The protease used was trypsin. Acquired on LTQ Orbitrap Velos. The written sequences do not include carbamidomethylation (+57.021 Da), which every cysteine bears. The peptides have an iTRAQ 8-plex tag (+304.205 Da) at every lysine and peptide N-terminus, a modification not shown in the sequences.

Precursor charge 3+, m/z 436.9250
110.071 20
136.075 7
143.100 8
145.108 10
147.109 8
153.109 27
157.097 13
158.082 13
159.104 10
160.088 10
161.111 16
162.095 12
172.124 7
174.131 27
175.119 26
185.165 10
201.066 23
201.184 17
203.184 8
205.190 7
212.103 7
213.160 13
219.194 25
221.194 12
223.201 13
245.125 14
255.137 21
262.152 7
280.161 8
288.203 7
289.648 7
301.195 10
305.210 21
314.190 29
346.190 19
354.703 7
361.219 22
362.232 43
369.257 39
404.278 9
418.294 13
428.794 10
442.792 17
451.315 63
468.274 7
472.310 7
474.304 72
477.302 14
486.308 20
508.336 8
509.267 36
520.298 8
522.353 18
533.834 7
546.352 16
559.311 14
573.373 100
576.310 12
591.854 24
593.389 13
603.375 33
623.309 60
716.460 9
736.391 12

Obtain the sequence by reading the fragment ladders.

A neutral mass of 1307.753 Da follows from the precursor at m/z 436.9250 with charge 3+.

y-ion ladder, read starting at the C-terminus, from H2O plus a proton (19.018):
y1 175.119: +156.101 = R
y2 262.152: +87.033 = S
y3 361.219: +99.067 = V
y4 474.304: +113.085 = L/I
y5 573.373: +99.069 = V
Spacing between the final y ion and MH+: 735.39 = a gap, not read here

b series | from N-terminus | start H+ (1.007):
b1 362.232: +361.225 = G with the terminal +304.21
b2 509.267: +147.035 = M(+15.99)
b3 623.309: +114.042 = N
b4 736.391: +113.082 = L/I

GM[+15.9949]NIVLVSR matches; calculated mass 1307.754 Da. Caveat: nothing in these steps tells L from I.

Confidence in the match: firm, 99%
Fragment assignments: 175.119 y1; 245.125 y2-NH3; 262.152 y2; 305.210 tag ion; 361.219 y3; 362.232 b1; 474.304 y4; 509.267 b2; 559.311 b3-CH4SO; 573.373 y5; 623.309 b3; 736.391 b4